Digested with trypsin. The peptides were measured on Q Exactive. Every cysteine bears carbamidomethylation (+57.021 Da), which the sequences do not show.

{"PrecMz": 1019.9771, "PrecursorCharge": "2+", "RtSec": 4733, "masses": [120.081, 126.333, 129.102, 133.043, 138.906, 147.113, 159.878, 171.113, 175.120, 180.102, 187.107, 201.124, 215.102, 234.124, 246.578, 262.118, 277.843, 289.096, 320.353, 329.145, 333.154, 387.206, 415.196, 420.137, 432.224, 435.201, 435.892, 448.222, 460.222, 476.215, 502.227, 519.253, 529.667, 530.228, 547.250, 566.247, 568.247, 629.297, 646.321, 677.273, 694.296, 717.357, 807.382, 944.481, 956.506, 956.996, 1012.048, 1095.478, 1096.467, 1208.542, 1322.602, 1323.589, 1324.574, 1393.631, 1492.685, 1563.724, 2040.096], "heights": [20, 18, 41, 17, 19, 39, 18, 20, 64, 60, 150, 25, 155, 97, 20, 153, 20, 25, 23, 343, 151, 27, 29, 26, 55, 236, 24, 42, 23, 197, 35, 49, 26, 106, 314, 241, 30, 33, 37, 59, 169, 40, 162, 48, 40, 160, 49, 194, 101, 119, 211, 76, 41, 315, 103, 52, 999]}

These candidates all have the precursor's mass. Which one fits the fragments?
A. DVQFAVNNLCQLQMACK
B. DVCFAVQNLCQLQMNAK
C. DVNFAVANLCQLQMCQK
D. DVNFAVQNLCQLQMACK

C (DVNFAVANLCQLQMCQK).

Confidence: 99%
Peak labels: 147.113 y1, 435.201 y3, 566.247 y4, 694.296 y5, 807.382 y6, 1095.478 y8, 1208.542 y9, 1322.602 y10, 1393.631 y11, 1492.685 y12, 1563.724 y13, 215.102 b2, 329.145 b3, 476.215 b4, 547.250 b5, 646.321 b6, 717.357 b7, 944.481 b9, 129.102 y1-H2O, 677.273 y5-NH3, 530.228 b5-NH3, 629.297 b6-NH3, 187.107 a2, 448.222 a4, 519.253 a5, 171.113 internal AV, 234.124 internal NF-CO, 262.118 internal NF, 289.096 internal CQ, 333.154 internal NFA, 420.137 internal QMC, 432.224 internal VNFA, 120.081 imm F, 133.043 imm C(cam)